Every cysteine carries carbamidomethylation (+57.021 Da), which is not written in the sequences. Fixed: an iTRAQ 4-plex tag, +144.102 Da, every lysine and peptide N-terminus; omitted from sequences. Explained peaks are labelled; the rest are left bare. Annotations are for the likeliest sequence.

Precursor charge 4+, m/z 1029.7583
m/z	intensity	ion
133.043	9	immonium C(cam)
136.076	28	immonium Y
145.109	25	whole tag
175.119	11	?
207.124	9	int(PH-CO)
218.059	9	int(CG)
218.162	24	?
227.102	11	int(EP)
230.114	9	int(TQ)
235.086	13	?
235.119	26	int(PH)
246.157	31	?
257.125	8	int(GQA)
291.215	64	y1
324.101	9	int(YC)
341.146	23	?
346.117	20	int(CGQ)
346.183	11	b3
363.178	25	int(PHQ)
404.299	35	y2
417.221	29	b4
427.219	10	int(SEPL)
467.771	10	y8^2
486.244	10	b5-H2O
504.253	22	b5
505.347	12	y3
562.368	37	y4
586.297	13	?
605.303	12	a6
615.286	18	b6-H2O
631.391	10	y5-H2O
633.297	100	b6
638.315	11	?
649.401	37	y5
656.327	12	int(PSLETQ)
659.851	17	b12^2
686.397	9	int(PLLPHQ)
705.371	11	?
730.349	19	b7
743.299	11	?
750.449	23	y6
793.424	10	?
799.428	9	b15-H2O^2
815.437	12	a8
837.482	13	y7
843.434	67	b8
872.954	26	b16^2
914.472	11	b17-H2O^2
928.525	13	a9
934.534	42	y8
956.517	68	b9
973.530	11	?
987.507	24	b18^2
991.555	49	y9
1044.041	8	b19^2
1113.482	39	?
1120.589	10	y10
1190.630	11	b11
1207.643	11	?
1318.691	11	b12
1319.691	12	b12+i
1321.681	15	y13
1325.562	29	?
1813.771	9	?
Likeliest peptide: SGGASEPLLPHQPSLETQLYCGQAEGGSEGPSTSGTLK (0.99)
Modified residues: only the fixed ones
Formula: C169[13C]6H279N47[15N]2O63S
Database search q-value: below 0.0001
Organism: Mus musculus
Observed mass: 4115.004 Da
Order not fixed by the main ion series: S1-G3, P10-H11, P13-E16, T17-Q18, Y20-E25, G26-S28

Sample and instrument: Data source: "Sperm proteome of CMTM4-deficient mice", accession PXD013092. The biological material was derived from Mus musculus. Conditions of this sample: material: sperm; itraq mix: Cmtm4 knockout and wild type. Peptides were produced with trypsin as the protease. Source instrument: Q Exactive.